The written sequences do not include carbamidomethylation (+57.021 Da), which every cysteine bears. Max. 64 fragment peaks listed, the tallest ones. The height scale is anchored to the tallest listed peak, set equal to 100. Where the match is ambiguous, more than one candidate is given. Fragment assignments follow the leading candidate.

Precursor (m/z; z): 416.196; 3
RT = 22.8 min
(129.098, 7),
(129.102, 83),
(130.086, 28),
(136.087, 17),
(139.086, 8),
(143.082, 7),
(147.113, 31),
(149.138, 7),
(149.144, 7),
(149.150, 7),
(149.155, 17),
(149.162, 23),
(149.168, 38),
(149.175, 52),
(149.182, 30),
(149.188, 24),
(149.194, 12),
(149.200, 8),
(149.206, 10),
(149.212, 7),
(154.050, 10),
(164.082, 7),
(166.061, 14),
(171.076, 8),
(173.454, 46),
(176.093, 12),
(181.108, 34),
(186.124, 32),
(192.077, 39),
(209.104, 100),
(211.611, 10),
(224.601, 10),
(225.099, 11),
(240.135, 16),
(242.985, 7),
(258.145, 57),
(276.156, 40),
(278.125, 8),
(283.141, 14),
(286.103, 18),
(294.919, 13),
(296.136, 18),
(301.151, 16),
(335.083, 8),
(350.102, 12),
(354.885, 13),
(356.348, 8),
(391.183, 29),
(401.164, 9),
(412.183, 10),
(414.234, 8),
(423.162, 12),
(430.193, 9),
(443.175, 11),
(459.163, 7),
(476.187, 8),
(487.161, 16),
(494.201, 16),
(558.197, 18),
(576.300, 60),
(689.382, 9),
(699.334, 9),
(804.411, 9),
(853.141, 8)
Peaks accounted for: {"129.102": "y1-H2O", "130.086": "y1-NH3", "147.113": "y1", "181.108": "a2", "209.104": "b2", "258.145": "y2-H2O", "276.156": "y2", "278.125": "b3-H2O", "296.136": "b3", "301.151": "int. GKD", "350.102": "int. SM(ox)D", "391.183": "y3", "414.234": "int. DIGK", "430.193": "int. GKDE", "443.175": "b4", "487.161": "int. HSM(ox)D", "494.201": "b5-CH4SO", "558.197": "b5", "576.300": "y5", "689.382": "y6", "804.411": "y7"}
Proposed peptide: AHSM(ox)DIGKDEK
Probability correct: 0.99
Matched intensity: 49%
Bond coverage: 8 of 10
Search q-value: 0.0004
Precursor neutral mass: 1245.566 Da

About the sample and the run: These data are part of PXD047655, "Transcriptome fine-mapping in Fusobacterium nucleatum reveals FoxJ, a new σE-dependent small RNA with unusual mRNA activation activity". The origin of the sample is Fusobacterium nucleatum subsp. nucleatum ATCC 23726. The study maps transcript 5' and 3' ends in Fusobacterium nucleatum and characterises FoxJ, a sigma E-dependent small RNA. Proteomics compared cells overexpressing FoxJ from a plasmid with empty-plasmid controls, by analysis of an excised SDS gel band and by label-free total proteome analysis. Experimental condition: strain: ATCC 23726; material: cells; genome: NZ_CP028109.1. enzyme=trypsin. Instrument: Orbitrap Fusion, HCD.